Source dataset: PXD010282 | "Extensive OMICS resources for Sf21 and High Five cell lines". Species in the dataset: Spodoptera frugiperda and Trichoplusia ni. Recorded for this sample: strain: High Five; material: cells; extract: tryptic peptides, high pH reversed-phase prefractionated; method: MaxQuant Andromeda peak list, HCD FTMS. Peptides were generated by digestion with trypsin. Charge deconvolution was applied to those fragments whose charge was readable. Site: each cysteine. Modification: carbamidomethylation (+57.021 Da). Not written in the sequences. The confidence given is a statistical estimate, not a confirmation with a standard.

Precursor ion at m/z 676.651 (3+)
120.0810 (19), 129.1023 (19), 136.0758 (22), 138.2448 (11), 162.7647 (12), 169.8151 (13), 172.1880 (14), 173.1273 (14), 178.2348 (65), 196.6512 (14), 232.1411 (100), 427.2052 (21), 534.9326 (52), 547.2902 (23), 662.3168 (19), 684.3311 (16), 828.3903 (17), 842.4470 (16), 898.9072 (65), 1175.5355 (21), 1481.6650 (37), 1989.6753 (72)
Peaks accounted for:
232.1411 → y2
547.2902 → y5
662.3168 → y6
1175.5355 → y11
534.9326 → y14³⁺
427.2052 → b6²⁺
1481.6650 → b12
898.9072 → b15²⁺
120.0810 → imm. F
136.0758 → imm. Y
Putative peptide: FYDRRDAEEALDSLDGR 0.90
Modified residues: none | Molecular formula: C85H130N26O32 | Theoretical neutral mass: 2026.9344 Da | Matched intensity: 57% | Precursor neutral mass: 2026.931 Da